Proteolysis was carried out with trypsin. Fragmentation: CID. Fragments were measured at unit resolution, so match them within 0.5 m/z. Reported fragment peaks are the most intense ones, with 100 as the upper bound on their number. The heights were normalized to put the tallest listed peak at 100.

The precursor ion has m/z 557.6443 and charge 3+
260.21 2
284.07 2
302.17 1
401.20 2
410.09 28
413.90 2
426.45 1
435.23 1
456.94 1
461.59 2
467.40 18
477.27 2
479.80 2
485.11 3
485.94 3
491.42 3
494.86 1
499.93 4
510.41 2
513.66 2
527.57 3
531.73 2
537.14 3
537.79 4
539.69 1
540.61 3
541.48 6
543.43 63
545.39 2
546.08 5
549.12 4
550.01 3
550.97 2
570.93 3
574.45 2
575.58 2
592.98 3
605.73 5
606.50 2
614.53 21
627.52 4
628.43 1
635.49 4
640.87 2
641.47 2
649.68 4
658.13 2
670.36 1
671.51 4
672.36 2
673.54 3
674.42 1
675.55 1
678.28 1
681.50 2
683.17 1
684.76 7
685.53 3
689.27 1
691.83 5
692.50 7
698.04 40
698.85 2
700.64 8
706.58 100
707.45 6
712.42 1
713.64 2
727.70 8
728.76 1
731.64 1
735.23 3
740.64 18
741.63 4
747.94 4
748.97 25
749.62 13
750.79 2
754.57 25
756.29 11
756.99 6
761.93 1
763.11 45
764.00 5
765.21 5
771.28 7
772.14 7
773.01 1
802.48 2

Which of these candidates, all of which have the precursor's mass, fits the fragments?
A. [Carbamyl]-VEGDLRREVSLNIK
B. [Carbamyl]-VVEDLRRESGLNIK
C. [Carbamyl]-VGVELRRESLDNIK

(A)
b and y ion matches: 17 for A, 8 for B and 10 for C.

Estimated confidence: very likely, 90%
Assigned peaks: 706.58 b(12)^2+, 763.11 b(13)^2+, 410.09 y(10)^3+, 614.53 y(10)^2+, 467.40 y(12)^3+, 756.29 y(13)-H2O^2+ or y(13)-NH3^2+, 700.64 y(12)^2+, 673.54 y(6), 802.48 y(7), 674.42 y(6) M+1